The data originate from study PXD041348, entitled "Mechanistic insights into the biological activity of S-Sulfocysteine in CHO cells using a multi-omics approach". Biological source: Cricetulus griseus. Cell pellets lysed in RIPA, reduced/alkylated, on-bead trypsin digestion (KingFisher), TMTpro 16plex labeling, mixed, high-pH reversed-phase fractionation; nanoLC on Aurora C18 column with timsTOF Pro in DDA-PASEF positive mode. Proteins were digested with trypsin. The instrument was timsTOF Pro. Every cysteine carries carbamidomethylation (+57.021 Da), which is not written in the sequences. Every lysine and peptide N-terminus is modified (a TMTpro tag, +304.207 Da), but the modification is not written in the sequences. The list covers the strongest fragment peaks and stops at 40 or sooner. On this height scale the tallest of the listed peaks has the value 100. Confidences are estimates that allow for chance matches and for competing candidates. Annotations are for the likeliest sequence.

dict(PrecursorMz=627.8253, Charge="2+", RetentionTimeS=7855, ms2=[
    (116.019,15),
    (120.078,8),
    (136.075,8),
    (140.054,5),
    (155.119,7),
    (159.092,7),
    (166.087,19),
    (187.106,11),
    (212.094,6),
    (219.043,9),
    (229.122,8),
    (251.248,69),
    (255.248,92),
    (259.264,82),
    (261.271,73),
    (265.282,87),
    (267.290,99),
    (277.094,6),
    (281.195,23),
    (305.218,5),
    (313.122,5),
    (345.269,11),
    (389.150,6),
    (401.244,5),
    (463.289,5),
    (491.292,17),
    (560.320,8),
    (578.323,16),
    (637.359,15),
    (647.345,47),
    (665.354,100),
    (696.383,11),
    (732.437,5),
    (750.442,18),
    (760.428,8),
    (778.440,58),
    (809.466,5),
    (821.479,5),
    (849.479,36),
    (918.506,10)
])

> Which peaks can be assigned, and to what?
665.35,b3
778.44,b4
647.35,b3-18
849.48,b5
750.44,a4
491.29,b1
578.32,b2
637.36,a3
760.43,b4-18
159.09,imm W
389.15,y3-17
821.48,a5

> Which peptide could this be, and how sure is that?
WSSLACNI (98%)

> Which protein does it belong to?
T-complex protein 1 subunit gamma (Cct3, G3HG83), residues 168 to 175.